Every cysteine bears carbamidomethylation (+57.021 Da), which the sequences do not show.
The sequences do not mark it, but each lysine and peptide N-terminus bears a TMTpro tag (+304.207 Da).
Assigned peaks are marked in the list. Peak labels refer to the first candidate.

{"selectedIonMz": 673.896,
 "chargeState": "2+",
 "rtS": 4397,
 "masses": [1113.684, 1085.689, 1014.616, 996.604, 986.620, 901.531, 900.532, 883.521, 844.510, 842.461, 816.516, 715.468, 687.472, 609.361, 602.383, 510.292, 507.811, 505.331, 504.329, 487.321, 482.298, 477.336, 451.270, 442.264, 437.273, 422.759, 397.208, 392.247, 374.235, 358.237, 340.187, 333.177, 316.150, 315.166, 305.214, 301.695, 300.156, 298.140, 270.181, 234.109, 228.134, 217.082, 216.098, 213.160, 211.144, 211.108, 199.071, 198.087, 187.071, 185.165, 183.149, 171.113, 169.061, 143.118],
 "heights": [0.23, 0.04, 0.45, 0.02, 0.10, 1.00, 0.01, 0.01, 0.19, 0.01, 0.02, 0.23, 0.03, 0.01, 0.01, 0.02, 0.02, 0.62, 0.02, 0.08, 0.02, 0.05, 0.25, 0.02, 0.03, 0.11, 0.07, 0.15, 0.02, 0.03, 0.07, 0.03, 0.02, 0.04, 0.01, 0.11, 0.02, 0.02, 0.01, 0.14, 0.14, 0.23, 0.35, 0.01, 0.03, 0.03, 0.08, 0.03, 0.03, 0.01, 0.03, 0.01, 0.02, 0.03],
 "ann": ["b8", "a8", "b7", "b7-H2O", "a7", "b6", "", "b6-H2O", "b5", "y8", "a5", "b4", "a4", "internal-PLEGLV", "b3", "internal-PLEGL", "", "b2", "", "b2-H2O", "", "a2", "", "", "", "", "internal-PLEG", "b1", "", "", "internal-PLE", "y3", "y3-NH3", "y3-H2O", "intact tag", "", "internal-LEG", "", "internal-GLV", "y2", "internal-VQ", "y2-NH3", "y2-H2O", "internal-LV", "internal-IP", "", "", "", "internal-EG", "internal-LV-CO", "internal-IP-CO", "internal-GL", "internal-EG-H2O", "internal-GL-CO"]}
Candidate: SIPLEGLVQS
Confidence in the match: 99%
Mods: only the fixed ones
Chemical formula: C54[13C]7H104N12[15N]2O19
Monoisotopic mass: 1345.7778 Da
Bonds covered: 8 of 9
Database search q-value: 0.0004

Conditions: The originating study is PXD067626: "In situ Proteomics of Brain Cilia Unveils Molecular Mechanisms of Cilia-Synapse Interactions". Biological source: Mus musculus. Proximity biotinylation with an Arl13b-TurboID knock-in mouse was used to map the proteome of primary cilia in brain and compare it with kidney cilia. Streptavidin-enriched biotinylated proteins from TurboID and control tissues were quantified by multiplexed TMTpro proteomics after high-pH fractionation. Conditions of this sample: extract: streptavidin-enriched biotinylated proteins; fraction: fraction 6. Digest: trypsin. Fragmentation = HCD.